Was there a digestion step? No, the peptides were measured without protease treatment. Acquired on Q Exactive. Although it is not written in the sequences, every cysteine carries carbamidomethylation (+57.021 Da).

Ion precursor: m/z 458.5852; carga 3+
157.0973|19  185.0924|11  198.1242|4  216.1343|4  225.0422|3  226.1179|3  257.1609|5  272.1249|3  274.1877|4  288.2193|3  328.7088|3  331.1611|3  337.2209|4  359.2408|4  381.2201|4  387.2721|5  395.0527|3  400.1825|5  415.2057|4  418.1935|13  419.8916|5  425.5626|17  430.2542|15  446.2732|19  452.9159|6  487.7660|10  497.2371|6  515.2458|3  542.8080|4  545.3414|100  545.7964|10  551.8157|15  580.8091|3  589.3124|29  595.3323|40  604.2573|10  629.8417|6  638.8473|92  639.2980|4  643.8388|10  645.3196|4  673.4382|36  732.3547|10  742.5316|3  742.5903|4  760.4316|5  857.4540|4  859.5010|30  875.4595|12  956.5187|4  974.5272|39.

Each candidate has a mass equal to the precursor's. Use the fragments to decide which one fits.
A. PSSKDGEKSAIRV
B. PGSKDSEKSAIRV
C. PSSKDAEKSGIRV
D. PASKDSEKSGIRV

A, that is, PSSKDGEKSAIRV. Number of matched b and y ions: 16 for A, 7 for B, 12 for C and 3 for D.

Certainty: 0.99
Fragment assignments: 157.0973 -> a2 | 185.0924 -> b2 | 198.1242 -> int(SK-H2O) | 216.1343 -> int(SK) | 257.1609 -> y2-NH3 | 272.1249 -> b3 | 274.1877 -> y2 | 328.7088 -> y6-NH3²⁺ | 331.1611 -> int(SKD) | 337.2209 -> y6²⁺ | 387.2721 -> y3 | 415.2057 -> b8²⁺ | 418.1935 -> int(SSKD) | 430.2542 -> y8²⁺ | 487.7660 -> y9²⁺ | 497.2371 -> b5-H2O | 515.2458 -> b5 | 542.8080 -> y10-H2O²⁺ | 545.3414 -> y5 | 551.8157 -> y10²⁺ | 595.3323 -> y11²⁺ | 629.8417 -> y12-H2O²⁺ | 638.8473 -> y12²⁺ | 673.4382 -> y6 | 859.5010 -> y8 | 956.5187 -> y9-H2O | 974.5272 -> y9